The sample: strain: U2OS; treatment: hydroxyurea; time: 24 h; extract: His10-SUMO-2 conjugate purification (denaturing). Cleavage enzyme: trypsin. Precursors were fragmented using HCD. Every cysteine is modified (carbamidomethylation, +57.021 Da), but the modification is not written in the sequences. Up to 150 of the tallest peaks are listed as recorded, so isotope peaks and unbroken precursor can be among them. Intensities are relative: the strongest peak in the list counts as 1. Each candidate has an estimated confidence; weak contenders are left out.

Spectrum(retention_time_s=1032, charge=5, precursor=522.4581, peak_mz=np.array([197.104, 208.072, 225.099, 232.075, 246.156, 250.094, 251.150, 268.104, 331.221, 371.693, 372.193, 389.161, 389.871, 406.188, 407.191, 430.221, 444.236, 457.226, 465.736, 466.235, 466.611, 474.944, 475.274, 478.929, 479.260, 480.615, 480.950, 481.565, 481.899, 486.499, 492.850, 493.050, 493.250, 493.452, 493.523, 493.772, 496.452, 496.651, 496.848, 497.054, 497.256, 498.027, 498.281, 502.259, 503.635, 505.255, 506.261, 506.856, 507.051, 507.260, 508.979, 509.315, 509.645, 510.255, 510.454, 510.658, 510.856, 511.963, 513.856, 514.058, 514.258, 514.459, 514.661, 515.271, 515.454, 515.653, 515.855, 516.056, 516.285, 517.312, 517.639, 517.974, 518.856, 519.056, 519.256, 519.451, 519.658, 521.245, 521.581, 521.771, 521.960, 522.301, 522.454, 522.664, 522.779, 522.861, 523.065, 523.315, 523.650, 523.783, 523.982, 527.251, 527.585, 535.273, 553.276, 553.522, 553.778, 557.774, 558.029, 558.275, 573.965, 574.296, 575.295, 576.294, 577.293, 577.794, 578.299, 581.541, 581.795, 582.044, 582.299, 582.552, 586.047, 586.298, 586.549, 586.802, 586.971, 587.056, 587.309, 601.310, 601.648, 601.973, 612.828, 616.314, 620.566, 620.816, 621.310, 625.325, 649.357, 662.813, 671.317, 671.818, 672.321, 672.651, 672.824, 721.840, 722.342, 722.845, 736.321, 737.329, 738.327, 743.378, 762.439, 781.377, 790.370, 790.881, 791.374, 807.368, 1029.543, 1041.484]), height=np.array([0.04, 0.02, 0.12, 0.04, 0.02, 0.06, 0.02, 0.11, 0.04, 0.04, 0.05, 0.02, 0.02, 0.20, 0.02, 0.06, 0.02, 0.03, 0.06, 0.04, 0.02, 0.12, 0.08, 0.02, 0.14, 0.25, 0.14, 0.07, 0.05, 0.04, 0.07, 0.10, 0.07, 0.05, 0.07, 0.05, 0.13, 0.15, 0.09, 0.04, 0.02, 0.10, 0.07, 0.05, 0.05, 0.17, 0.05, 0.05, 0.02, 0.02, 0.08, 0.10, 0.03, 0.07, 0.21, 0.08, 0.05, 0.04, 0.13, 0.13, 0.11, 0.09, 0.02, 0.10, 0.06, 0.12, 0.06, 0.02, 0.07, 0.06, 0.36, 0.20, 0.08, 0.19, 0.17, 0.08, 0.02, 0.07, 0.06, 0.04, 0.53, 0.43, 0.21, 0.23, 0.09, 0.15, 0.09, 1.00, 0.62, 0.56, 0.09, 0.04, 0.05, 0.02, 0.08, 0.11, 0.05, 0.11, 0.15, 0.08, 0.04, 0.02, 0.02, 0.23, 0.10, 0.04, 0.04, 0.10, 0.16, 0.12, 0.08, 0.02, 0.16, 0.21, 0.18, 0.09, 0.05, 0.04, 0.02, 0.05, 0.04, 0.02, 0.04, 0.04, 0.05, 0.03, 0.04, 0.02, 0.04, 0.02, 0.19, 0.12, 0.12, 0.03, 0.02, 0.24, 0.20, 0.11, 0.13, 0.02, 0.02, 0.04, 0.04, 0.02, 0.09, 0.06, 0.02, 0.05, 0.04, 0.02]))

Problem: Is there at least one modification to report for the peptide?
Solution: Yes, modified as follows: carbamylation on the N-terminus.

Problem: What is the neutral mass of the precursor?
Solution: Taking the proton mass 1.00728 off the m/z and then multiplying by 5 gives 2607.254 Da.

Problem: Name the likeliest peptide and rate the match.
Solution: [Carbamyl]-SHLGRHQAVHTGSRPHACAVCAR (confidence 0.99)

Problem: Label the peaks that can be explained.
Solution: 246.156 y(2) | 250.094 b(2)-H2O | 268.104 b(2) | 389.161 y(3)-NH3 | 406.188 y(3) | 407.191 y(3) isotope | 430.221 b(7)(2+) | 457.226 b(8)-NH3(2+) | 465.736 b(8)(2+) | 466.235 b(8)(2+) isotope | 481.565 y(13)(3+) | 481.899 y(13)(3+) isotope | 496.452 y(22)(5+) | 496.651 y(22)(5+) isotope | 496.848 y(22)(5+) 2nd isotope | 505.255 y(4) | 506.261 y(4) isotope | 507.260 y(4) 2nd isotope | 515.271 b(9)(2+) | 518.856 precursor-H2O(5+) | 519.056 precursor-NH3(5+) | 519.256 precursor-NH3(5+) isotope | 519.451 precursor-NH3(5+) 2nd isotope | 527.251 y(14)(3+) | 527.585 y(14)(3+) isotope | 575.295 b(10)-NH3(2+) | 576.294 y(5) | 577.293 y(5) isotope | 578.299 y(5) 2nd isotope | 601.310 b(16)(3+) | 601.648 b(16)(3+) isotope | 625.325 b(11)-H2O(2+) | 662.813 y(12)-NH3(2+) | 671.317 y(12)(2+) | 671.818 y(12)(2+) isotope | 672.321 y(12)(2+) 2nd isotope | 672.824 y(12)(2+) 3rd isotope | 721.840 y(13)(2+) | 722.342 y(13)(2+) isotope | 722.845 y(13)(2+) 2nd isotope | 736.321 y(6) | 737.329 y(6) isotope | 738.327 y(6) 2nd isotope | 743.378 y(20)(3+) | 781.377 y(14)-H2O(2+) | 790.370 y(14)(2+) | 807.368 y(7) | 1029.543 b(9) | 1041.484 y(9)